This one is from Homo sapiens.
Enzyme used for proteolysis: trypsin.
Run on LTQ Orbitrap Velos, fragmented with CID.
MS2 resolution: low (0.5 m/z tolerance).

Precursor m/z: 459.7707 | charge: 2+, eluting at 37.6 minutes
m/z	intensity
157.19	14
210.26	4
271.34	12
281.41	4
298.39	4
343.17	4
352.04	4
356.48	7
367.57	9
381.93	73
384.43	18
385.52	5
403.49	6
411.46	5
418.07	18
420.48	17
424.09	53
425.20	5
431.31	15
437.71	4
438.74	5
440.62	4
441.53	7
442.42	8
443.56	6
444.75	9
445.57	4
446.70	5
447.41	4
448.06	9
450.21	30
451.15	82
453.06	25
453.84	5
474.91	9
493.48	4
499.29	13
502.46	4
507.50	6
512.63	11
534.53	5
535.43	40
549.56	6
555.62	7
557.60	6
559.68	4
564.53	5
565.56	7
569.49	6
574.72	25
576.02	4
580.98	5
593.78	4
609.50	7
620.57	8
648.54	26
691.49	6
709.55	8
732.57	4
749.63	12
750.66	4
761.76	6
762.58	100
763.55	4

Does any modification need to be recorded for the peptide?
Yes. Reportable: a heavy SILAC label on K9.

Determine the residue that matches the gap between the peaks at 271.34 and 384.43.
Gap of 113.09 observed, consistent with residue mass 113.08 for leucine or isoleucine (L/I).

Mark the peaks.
y2 +GK(+6.02) 210.26, y4 +PL 420.48, y5 +D 535.43, y6 +L 648.54, y7 +N 762.58, y7^2 381.93, y8^2 +V 431.31, b2 +GV 157.19, b3 +N 271.34, b4 +L 384.43, b5 +D 499.29, b7 +PL 709.55, b7-H2O 691.49, prec-H2O^2 451.15, b4 isotope 385.52, y7 isotope 763.55

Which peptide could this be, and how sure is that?
GVNLDPLGK(+6.02)
Reliability: firm

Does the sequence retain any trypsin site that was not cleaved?
Missed cleavages: none.

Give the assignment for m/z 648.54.
The signal at m/z 648.54 is annotated y6: the last 6 residues (LDPLGK), charge 1+.

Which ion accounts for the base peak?
At m/z 762.58 the ion is y7, which denotes the last 7 residues (NLDPLGK), charge 1+.

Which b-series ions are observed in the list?
b2, b3, b4, b5 and b7.